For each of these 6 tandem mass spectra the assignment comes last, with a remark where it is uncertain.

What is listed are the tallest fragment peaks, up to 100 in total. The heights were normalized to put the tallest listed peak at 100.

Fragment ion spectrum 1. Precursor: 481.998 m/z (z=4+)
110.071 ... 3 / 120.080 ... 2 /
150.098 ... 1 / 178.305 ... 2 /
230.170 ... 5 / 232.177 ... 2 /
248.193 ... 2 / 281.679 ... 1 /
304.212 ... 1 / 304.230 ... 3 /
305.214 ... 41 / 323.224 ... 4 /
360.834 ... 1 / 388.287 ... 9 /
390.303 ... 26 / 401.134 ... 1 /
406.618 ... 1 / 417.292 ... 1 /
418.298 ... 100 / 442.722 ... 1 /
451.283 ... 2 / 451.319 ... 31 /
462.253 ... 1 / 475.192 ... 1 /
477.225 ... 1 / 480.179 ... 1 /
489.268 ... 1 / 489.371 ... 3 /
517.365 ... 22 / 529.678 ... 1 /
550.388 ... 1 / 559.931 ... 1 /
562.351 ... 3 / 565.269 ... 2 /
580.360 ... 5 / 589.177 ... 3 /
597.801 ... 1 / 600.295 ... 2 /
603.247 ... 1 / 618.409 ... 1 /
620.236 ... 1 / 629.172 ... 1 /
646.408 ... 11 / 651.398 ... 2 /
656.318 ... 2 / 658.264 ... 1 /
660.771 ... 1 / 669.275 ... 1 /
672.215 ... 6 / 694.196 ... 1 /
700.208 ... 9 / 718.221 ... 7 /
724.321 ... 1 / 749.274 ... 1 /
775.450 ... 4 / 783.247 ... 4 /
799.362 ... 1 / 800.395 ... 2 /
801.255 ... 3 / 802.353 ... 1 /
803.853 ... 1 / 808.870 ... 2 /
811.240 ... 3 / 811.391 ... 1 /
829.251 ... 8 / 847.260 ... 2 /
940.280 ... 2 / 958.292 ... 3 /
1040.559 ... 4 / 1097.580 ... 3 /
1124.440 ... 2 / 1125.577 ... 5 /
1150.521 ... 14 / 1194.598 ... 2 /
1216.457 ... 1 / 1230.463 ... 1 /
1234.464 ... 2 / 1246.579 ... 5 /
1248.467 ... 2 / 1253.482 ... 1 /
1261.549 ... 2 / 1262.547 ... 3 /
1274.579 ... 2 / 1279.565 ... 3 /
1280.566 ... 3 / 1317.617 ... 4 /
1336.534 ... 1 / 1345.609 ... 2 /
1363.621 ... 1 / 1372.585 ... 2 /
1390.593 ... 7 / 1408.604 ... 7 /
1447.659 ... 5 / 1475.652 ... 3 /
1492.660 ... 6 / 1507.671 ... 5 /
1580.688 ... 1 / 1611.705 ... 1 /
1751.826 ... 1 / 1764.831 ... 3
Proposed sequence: unknown

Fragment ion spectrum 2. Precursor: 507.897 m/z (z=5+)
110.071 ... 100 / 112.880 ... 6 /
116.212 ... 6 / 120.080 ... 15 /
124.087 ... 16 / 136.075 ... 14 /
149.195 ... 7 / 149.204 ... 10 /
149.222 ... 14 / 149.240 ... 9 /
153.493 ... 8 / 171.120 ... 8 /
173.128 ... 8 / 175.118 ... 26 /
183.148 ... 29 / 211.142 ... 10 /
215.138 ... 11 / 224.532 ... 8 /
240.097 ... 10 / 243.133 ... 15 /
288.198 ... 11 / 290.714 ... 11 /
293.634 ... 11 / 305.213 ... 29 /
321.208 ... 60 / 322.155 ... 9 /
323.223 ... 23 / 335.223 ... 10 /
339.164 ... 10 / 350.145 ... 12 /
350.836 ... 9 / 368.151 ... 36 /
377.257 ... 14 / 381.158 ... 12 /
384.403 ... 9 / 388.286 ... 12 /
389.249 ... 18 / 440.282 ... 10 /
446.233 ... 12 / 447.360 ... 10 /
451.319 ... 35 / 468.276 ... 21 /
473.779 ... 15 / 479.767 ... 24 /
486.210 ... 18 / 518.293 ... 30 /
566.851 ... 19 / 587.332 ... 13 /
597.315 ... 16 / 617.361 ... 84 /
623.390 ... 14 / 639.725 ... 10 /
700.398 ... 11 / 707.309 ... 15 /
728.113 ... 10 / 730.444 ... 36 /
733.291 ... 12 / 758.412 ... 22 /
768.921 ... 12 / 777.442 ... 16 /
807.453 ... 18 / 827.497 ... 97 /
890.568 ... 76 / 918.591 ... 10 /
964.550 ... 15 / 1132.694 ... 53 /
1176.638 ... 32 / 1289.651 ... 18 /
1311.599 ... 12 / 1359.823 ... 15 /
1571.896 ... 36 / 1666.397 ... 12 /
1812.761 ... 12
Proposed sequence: [TMTpro]-K[TMTpro]H[Oxidation]LEINPDHPIVETLR (0.90)
Fragment matches:
- 175.118: y1+
- 389.249: y3+
- 518.293: y4+
- 617.361: y5+
- 730.444: y6+
- 827.497: y7+
- 964.550: y8+
- 1176.638: y10+
- 890.568: b2+
- 335.223: b3+++
- 1132.694: b4+
- 566.851: b4++
- 623.390: b5++
- 1359.823: b6+
- 1571.896: b8+
- 473.779: y8-H2O++
- 777.442: b8-H2O++
- 183.148: PI-CO internal
- 211.142: PI internal
- 215.138: TL internal
- 243.133: LE internal
- 350.145: PDH internal
- 110.071: imm. H
- 305.213: tag ion

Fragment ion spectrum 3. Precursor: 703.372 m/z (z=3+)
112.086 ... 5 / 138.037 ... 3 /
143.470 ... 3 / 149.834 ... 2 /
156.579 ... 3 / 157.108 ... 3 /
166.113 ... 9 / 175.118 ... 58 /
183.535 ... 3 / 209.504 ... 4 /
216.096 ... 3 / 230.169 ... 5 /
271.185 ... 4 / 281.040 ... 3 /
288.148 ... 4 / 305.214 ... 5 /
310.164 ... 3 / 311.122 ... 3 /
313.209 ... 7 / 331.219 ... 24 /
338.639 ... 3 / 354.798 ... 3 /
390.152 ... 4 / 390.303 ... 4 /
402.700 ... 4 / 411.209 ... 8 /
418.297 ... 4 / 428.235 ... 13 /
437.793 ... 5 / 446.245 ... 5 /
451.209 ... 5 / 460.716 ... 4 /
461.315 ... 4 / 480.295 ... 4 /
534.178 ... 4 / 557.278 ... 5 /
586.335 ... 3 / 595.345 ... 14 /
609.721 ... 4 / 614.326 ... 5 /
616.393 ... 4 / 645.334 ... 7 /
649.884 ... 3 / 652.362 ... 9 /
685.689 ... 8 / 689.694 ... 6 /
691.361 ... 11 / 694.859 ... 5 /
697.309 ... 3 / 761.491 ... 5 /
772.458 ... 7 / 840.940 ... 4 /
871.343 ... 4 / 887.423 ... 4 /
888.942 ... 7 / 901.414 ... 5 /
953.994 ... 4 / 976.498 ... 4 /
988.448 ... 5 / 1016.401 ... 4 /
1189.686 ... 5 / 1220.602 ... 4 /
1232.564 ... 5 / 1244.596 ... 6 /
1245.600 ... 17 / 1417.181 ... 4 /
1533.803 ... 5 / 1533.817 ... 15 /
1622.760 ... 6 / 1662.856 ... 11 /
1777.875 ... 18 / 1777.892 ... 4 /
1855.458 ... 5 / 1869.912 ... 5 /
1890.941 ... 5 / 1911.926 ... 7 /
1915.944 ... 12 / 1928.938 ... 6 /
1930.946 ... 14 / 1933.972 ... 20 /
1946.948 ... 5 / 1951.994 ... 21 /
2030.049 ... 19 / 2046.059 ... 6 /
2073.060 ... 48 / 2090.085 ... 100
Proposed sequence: [TMTpro]-RLQSIGTENTEEN[Deamidated]RR (0.99)
Fragment matches:
- 175.118: y1+
- 331.219: y2+
- 166.113: y2++
- 446.245: y3+
- 288.148: y4++
- 461.315: b1+
- 480.295: b6++
- 1189.686: b8+
- 595.345: b8++
- 652.362: b9++
- 1533.817: b11+
- 1662.856: b12+
- 1777.892: b13+
- 1933.972: b14+
- 157.108: y1-H2O+
- 313.209: y2-H2O+
- 428.235: y3-H2O+
- 557.278: y4-H2O+
- 901.414: y7-H2O+
- 451.209: y7-H2O++
- 772.458: b4-NH3+
- 586.335: b8-H2O++
- 1915.944: b14-H2O+
- 112.086: imm. R-NH3
- 305.214: tag ion

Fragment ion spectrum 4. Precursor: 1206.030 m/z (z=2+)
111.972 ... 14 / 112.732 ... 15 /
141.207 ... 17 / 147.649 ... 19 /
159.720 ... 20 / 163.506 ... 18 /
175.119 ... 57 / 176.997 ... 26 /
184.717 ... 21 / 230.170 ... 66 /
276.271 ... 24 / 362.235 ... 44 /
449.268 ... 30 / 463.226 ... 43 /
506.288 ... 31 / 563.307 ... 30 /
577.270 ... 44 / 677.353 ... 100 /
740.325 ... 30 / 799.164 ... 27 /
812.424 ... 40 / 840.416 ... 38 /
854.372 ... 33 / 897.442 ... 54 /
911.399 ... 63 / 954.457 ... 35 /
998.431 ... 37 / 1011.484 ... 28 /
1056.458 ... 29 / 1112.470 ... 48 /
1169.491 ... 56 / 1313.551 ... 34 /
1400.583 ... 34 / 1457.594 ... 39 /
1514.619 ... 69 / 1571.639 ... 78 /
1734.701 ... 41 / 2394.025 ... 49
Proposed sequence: [TMTpro]-GGSGGGYGSGGGSRGGSGGGYGSGGGSG (0.90)
Fragment matches:
- 1169.491: y15+
- 1313.551: y17+
- 1514.619: y20+
- 1571.639: y21+
- 1734.701: y22+
- 362.235: b1+
- 506.288: b3+
- 563.307: b4+
- 677.353: b6+
- 840.416: b7+
- 897.442: b8+
- 812.424: a7+

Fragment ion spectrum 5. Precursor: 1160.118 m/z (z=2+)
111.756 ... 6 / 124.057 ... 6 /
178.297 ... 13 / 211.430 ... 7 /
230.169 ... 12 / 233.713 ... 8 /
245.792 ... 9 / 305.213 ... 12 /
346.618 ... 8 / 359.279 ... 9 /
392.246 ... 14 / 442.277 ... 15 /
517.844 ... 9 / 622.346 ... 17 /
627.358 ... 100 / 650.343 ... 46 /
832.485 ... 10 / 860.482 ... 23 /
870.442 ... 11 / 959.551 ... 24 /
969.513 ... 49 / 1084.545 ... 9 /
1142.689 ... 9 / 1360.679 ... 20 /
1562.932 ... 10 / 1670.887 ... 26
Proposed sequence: [TMTpro]-SSGNPLVYLDVGADGQPLGR (0.90)
Fragment matches:
- 442.277: y4+
- 627.358: y6+
- 870.442: y9+
- 969.513: y10+
- 1084.545: y11+
- 1360.679: y13+
- 392.246: b1+
- 650.343: b4+
- 860.482: b6+
- 959.551: b7+
- 622.346: a4+
- 832.485: a6+
- 305.213: tag ion

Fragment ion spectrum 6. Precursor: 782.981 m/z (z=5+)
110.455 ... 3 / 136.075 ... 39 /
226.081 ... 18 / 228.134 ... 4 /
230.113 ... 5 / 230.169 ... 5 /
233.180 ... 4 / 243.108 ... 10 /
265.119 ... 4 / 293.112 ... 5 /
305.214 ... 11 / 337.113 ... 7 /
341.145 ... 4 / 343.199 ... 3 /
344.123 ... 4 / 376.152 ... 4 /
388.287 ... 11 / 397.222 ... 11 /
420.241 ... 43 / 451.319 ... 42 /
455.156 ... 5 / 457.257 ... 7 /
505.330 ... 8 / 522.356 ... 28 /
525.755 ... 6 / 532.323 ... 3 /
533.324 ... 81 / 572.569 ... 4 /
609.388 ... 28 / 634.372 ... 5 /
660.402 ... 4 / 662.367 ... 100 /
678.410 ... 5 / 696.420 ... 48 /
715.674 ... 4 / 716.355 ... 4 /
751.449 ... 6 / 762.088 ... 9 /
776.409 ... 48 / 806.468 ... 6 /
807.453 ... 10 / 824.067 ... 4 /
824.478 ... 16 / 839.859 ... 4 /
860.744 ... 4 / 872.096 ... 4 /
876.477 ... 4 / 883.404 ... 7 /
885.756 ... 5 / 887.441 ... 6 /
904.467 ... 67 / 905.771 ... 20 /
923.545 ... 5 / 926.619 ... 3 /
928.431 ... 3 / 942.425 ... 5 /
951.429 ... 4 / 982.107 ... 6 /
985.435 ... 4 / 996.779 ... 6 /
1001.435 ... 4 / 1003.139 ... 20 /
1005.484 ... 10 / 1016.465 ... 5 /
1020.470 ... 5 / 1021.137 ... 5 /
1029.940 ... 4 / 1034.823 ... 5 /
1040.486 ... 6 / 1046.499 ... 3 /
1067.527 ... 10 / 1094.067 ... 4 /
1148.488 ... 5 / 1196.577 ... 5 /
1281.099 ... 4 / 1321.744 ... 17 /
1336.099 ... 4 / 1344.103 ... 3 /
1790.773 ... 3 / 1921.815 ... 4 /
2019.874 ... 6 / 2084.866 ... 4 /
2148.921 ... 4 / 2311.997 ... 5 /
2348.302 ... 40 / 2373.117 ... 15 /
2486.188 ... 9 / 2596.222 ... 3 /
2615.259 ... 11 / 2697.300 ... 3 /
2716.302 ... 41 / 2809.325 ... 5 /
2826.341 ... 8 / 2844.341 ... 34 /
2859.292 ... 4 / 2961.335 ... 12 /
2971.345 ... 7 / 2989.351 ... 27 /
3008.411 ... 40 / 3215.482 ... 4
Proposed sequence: [TMTpro]-DIENQYETQITQIEHEVSSSGQEVQSSAK[TMTpro], carrying a calcium ion in place of two protons (+37.947 Da) at an undetermined site (0.90)
Fragment matches:
- 451.319: y1+
- 522.356: y2+
- 609.388: y3+
- 696.420: y4+
- 824.478: y5+
- 923.545: y6+
- 2373.117: y19+
- 2486.188: y20+
- 872.096: y21+++
- 905.771: y22+++
- 2844.341: y23+
- 1003.139: y24+++
- 420.241: b1+
- 533.324: b2+
- 662.367: b3+
- 776.409: b4+
- 904.467: b5+
- 1067.527: b6+
- 1196.577: b7+
- 3215.482: b25+
- 678.410: y4-H2O+
- 806.468: y5-H2O+
- 807.453: y5-NH3+
- 2596.222: y21-H2O+
- 2697.300: y22-H2O+
- 2826.341: y23-H2O+
- 887.441: b5-NH3+
- 505.330: a2+
- 634.372: a3+
- 876.477: a5+
- 228.134: VQ internal
- 230.113: TQ internal
- 243.108: NQ internal
- 265.119: YE-CO internal
- 293.112: YE internal
- 343.199: TQI internal
- 136.075: imm. Y
- 305.214: tag ion

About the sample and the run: Species of origin: Mus musculus. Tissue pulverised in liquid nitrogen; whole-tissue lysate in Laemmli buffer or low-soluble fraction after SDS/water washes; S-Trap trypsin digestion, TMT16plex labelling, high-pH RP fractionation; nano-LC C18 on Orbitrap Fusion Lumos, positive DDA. The proteins had been digested by trypsin. Acquisition was done on Orbitrap Fusion Lumos.